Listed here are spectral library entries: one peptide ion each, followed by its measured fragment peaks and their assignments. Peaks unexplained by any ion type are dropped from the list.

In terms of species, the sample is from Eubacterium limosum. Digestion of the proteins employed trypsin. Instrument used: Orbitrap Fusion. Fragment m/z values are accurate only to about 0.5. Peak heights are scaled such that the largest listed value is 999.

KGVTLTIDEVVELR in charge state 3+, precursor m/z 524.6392
[
(258.70, 125) y4^2
(288.18, 136) y2
(372.76, 124) y6^2
(414.77, 58) b8^2
(417.26, 441) y3
(418.16, 75) y3+i
(430.20, 114) y7^2
(479.29, 254) b9^2
(486.88, 54) y8^2
(516.21, 999) y4
(517.36, 185) y4+i
(569.66, 104) b11-H2O^2 or b11-NH3^2
(578.40, 567) b11^2
(600.29, 83) b6
(615.29, 163) y5
(643.08, 212) b12^2
(699.79, 111) b13^2
(828.53, 67) b8
(957.43, 182) b9
(958.54, 75) b9+i
(1056.67, 64) b10
]
Conf.: high

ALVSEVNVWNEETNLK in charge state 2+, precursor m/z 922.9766
[
(475.33, 106) y4
(482.27, 54) b5-H2O
(500.32, 75) b5
(581.33, 79) b6-H2O
(599.39, 101) b6
(604.24, 94) y5
(695.37, 102) b7-H2O
(713.30, 104) b7
(733.38, 105) y6
(794.43, 65) b8-H2O
(795.45, 170) b8-NH3
(796.36, 61) b8-NH3+i
(812.42, 487) b8
(813.46, 174) b8+i
(847.39, 286) y7
(848.41, 167) y7+i
(887.62, 45) y15^2
(914.19, 217) precursor-H2O^2
(914.91, 133) precursor-NH3^2
(980.54, 53) b9-H2O
(981.48, 76) b9-NH3
(998.46, 111) b9
(1016.48, 62) y8-NH3
(1033.41, 999) y8
(1034.45, 518) y8+i
(1132.49, 199) y9
(1133.39, 161) y9+i
(1241.68, 53) b11
(1246.57, 474) y10
(1247.57, 349) y10+i
(1345.69, 173) y11
(1346.66, 117) y11+i
(1370.59, 131) b12
(1371.68, 70) b12+i
(1471.61, 65) b13
(1474.71, 46) y12
(1561.64, 59) y13
(1585.67, 55) b14
(1586.76, 46) b14+i
(1698.91, 80) b15
]
Conf.: high

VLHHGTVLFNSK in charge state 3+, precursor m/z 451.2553
[
(185.14, 66) a2
(213.18, 54) b2
(348.22, 39) y3
(372.79, 142) b7^2
(405.00, 81) y7^2
(429.66, 932) b8^2
(445.38, 999) precursor-H2O^3
(495.25, 195) y4
(544.22, 36) b5
(561.27, 92) y10-H2O^2
(570.36, 375) y10^2
(608.36, 92) y5
(609.30, 41) y5+i
(707.48, 35) y6
(744.42, 57) b7
]
Conf.: high

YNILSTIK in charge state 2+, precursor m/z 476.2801
[
(146.98, 40) y1
(261.02, 131) b2-NH3
(278.11, 839) b2
(361.30, 74) y3
(363.23, 44) a3
(391.29, 473) b3
(392.22, 80) b3+i
(448.22, 461) y4
(467.52, 753) precursor-H2O^2
(504.31, 98) b4
(561.28, 754) y5
(562.30, 209) y5+i
(591.39, 38) b5
(674.42, 999) y6
(675.41, 318) y6+i
(771.45, 35) y7-NH3
(788.57, 150) y7
(789.49, 51) y7+i
]
Conf.: high